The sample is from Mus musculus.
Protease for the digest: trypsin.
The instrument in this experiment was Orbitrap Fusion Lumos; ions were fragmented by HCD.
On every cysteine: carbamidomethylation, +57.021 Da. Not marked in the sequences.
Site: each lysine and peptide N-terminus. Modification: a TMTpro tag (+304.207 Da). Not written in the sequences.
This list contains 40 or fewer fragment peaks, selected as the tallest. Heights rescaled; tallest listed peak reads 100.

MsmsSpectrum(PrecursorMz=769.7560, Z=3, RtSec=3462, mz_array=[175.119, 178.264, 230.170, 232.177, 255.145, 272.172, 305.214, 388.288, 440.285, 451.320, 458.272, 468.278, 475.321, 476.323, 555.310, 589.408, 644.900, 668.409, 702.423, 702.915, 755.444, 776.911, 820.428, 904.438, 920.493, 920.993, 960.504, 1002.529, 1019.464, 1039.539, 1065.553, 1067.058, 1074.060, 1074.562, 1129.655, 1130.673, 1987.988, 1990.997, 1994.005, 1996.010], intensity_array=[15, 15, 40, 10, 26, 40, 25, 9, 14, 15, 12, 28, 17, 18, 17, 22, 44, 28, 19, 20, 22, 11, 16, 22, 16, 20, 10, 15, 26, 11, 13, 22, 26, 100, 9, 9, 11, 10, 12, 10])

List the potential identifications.
YSFSDDTKSPLSVPR
How sure: confident

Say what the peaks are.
{"y9(2+)": 644.900, "y2": 272.172, "y6": 668.409, "b1": 468.278, "b6": 1019.464, "y2-NH3": 255.145, "tag ion": 305.214, "b5": 904.438, "y7": 755.444, "y14(2+) 13C": 920.993, "b2": 555.310, "y14(2+)": 920.493, "b9(2+)": 820.428, "y1": 175.119, "a1": 440.285, "y4": 458.272, "b8(2+)": 776.911, "b12-NH3(2+)": 960.504}